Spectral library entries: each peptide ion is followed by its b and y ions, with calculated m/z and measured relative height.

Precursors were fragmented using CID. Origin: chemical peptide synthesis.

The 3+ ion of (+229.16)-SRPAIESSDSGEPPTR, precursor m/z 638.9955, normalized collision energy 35
321.200 <10> [b4 2+]
373.219 <10> [y3]
377.742 <20> [b5 2+]
442.264 <110> [b6 2+]
470.272 <660> [y4]
473.303 <20> [b2]
485.780 <20> [b7 2+]
529.296 <30> [b8 2+]
570.356 <10> [b3]
586.809 <750> [b9 2+]
599.315 <20> [y5]
630.325 <20> [b10 2+]
656.336 <30> [y6]
658.836 <180> [b11 2+]
723.357 <1000> [b12 2+]
743.368 <240> [y7]
754.477 <20> [b5]
771.883 <40> [b13 2+]
858.395 <30> [y8]
870.934 <30> [b15 2+]
883.520 <20> [b6]
945.427 <20> [y9]
1032.459 <50> [y10]
1161.502 <10> [y11]
1445.707 <10> [b12]

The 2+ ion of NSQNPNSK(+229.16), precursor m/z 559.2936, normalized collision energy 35
330.141 <140> [b3]
337.705 <30> [y4 2+]
376.276 <110> [y1]
394.727 <80> [y5 2+]
444.184 <500> [b4]
458.756 <130> [y6 2+]
463.308 <190> [y2]
502.272 <110> [y7 2+]
541.237 <180> [b5]
577.351 <30> [y3]
655.279 <20> [b6]
674.403 <1000> [y4]
742.311 <30> [b7]
788.446 <450> [y5]
916.505 <10> [y6]

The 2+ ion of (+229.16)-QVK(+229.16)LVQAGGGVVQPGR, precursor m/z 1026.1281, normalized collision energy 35
329.193 <250> [y3]
358.229 <194> [b1]
457.297 <306> [b2]
556.320 <167> [y5]
562.812 <56> [y12 2+]
641.916 <56> [b8 2+]
655.389 <139> [y6]
670.427 <56> [b9 2+]
698.937 <250> [b10 2+]
712.410 <139> [y7]
748.472 <528> [b11 2+]
769.432 <333> [y8]
798.006 <528> [b12 2+]
814.555 <750> [b3]
826.453 <556> [y9]
847.517 <306> [y15 2+]
862.035 <917> [b13 2+]
897.490 <667> [y10]
910.562 <111> [b14 2+]
927.639 <1000> [b4]
939.072 <306> [b15 2+]
1026.708 <389> [b5]
1124.617 <639> [y12]
1154.766 <472> [b6]
1225.803 <444> [b7]
1237.701 <639> [y13]
1282.825 <167> [b8]
1339.846 <111> [b9]
1396.868 <139> [b10]
1495.936 <333> [b11]
1595.005 <944> [b12]
1694.027 <306> [y15]
1723.063 <778> [b13]
1877.137 <250> [b15]

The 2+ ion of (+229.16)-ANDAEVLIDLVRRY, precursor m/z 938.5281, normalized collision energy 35
301.207 <70> [b1]
338.182 <30> [y2]
415.250 <70> [b2]
494.283 <10> [y3]
524.319 <30> [y8 2+]
530.277 <690> [b3]
573.853 <20> [y9 2+]
601.314 <70> [b4]
673.893 <120> [y11 2+]
706.436 <530> [y5]
730.357 <230> [b5]
731.407 <130> [y12 2+]
769.941 <140> [b12 2+]
788.428 <40> [y13 2+]
821.463 <60> [y6]
829.425 <220> [b6]
847.991 <1000> [b13 2+]
942.509 <130> [b7]
1047.631 <20> [y8]
1055.593 <110> [b8]
1146.699 <70> [y9]
1170.620 <750> [b9]
1275.742 <10> [y10]
1283.704 <70> [b10]
1346.779 <200> [y11]
1382.773 <30> [b11]
1538.874 <40> [b12]

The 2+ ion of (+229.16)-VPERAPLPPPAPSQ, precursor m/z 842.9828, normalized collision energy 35
329.239 <300> [b1]
331.161 <140> [y3]
496.808 <20> [b7 2+]
499.251 <70> [y5]
545.335 <40> [b8 2+]
555.334 <60> [b3]
593.861 <140> [b9 2+]
596.304 <240> [y6]
642.387 <80> [b10 2+]
677.906 <470> [b11 2+]
678.867 <50> [y13 2+]
693.357 <710> [y7]
711.435 <50> [b4]
726.432 <50> [b12 2+]
769.948 <240> [b13 2+]
782.472 <70> [b5]
806.441 <10> [y8]
903.493 <30> [y9]
974.531 <30> [y10]
992.609 <820> [b7]
1089.662 <130> [b8]
1130.632 <90> [y11]
1186.715 <20> [b9]
1259.674 <10> [y12]
1354.804 <280> [b11]
1356.727 <1000> [y13]

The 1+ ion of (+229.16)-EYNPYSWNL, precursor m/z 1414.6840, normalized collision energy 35
522.276 <120> [b2]
636.319 <610> [b3]
733.372 <110> [b4]
779.372 <140> [y6]
893.415 <30> [y7]
896.435 <480> [b5]
983.467 <610> [b6]
1056.479 <20> [y8]
1169.547 <340> [b7]
1283.589 <1000> [b8]

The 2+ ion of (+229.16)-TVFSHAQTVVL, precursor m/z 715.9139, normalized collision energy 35
231.170 <10> [y2]
401.226 <20> [b5 2+]
436.745 <20> [b6 2+]
500.774 <130> [b7 2+]
501.274 <40> [y9 2+]
550.809 <150> [y10 2+]
559.345 <50> [y5]
577.355 <60> [b3]
600.832 <510> [b9 2+]
630.382 <20> [y6]
650.367 <1000> [b10 2+]
664.387 <20> [b4]
801.446 <40> [b5]
872.483 <40> [b6]
1000.541 <20> [b7]
1001.541 <10> [y9]
1200.657 <10> [b9]

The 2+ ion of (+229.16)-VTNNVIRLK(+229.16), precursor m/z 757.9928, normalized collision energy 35
329.239 <290> [b1]
376.276 <1000> [y1]
379.776 <20> [y4 2+]
429.310 <70> [y5 2+]
430.286 <80> [b2]
486.332 <70> [y6 2+]
489.360 <300> [y2]
513.817 <270> [b7 2+]
543.353 <140> [y7 2+]
544.329 <140> [b3]
570.359 <170> [b8 2+]
593.877 <150> [y8 2+]
645.461 <250> [y3]
658.372 <490> [b4]
857.613 <180> [y5]
870.525 <210> [b6]
971.656 <130> [y6]
1026.626 <200> [b7]
1085.699 <210> [y7]
1139.710 <320> [b8]
1186.747 <800> [y8]

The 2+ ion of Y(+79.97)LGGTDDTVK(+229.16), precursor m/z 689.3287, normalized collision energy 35
357.121 <100> [b2]
376.276 <1000> [y1]
414.142 <70> [b3]
454.250 <30> [y6 2+]
471.164 <80> [b4]
475.344 <310> [y2]
482.761 <30> [y7 2+]
511.272 <310> [y8 2+]
567.814 <90> [y9 2+]
572.212 <120> [b5]
576.392 <290> [y3]
802.266 <80> [b7]
806.446 <190> [y5]
903.313 <60> [b8]
907.493 <140> [y6]
964.515 <140> [y7]
1002.382 <280> [b9]
1021.536 <290> [y8]

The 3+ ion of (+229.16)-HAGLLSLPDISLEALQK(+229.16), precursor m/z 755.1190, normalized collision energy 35
248.147 <20> [b3 2+]
361.232 <10> [b5 2+]
376.276 <310> [y1]
404.748 <10> [b6 2+]
438.266 <10> [b2]
461.290 <10> [b7 2+]
495.288 <10> [b3]
504.334 <410> [y2]
567.329 <80> [b9 2+]
608.372 <30> [b4]
617.418 <230> [y3]
623.871 <120> [b10 2+]
667.388 <100> [b11 2+]
671.893 <80> [y10 2+]
688.456 <210> [y4]
721.456 <60> [b5]
723.930 <120> [b12 2+]
728.435 <50> [y11 2+]
771.951 <20> [y12 2+]
788.451 <460> [b13 2+]
808.488 <20> [b6]
817.498 <130> [y5]
823.969 <1000> [b14 2+]
828.493 <10> [y13 2+]
880.511 <760> [b15 2+]
921.572 <110> [b7]
930.582 <50> [y6]
944.541 <640> [b16 2+]
1017.614 <50> [y7]
1018.625 <30> [b8]
1133.652 <40> [b9]
1246.736 <20> [b10]
1333.768 <10> [b11]
1342.778 <30> [y10]